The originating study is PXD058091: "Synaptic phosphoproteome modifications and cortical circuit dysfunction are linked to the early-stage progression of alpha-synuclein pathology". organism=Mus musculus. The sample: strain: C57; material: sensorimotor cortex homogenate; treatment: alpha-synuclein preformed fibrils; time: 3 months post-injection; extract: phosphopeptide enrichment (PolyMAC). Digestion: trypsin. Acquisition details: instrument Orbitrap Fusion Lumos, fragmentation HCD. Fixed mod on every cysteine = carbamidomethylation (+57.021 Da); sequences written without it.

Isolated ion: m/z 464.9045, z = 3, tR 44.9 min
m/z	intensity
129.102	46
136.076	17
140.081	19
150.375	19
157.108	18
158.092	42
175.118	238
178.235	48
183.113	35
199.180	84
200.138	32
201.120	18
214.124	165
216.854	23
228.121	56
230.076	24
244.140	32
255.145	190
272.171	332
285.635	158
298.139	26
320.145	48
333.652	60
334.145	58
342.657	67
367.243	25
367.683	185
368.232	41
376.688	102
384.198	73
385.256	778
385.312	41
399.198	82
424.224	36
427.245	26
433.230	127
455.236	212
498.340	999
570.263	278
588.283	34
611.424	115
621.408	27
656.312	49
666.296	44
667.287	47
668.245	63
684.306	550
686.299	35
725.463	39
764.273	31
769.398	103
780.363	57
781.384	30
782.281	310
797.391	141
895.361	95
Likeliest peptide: RSAS[Phospho]ADNLILPR (confidence 90%) or RS[Phospho]ASADNLILPR (confidence 10%)
The fragments leave the site open.
Mods: phosphorylation on S4; Elemental formula: C55H98N19O21P; Calculated monoisotopic mass: 1391.6922 Da; Matched intensity: 75%; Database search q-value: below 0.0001; Species: Mus musculus
Fragment ions (first sequence):
129.102	46	?
136.076	17	?
140.081	19	?
150.375	19	?
157.108	18	y1-H2O
158.092	42	b3^2
175.118	238	y1
178.235	48	?
183.113	35	?
199.180	84	?
200.138	32	?
201.120	18	?
214.124	165	?
216.854	23	?
228.121	56	b5-H3PO4^2
230.076	24	int. DN
244.140	32	b2
255.145	190	y2-NH3
272.171	332	y2
285.635	158	b6-H3PO4^2
298.139	26	?
320.145	48	?
333.652	60	?
334.145	58	?
342.657	67	b7-H3PO4^2
367.243	25	y3-H2O
367.683	185	?
368.232	41	y3-NH3
376.688	102	?
384.198	73	b4-H3PO4
385.256	778	y3
385.312	41	?
399.198	82	b8-H3PO4^2
424.224	36	?
427.245	26	?
433.230	127	?
455.236	212	b5-H3PO4
498.340	999	y4
570.263	278	b6-H3PO4
588.283	34	?
611.424	115	y5
621.408	27	?
656.312	49	?
666.296	44	?
667.287	47	?
668.245	63	b6
684.306	550	b7-H3PO4
686.299	35	?
725.463	39	y6
764.273	31	b7-H2O
769.398	103	?
780.363	57	?
781.384	30	?
782.281	310	b7
797.391	141	b8-H3PO4
895.361	95	b8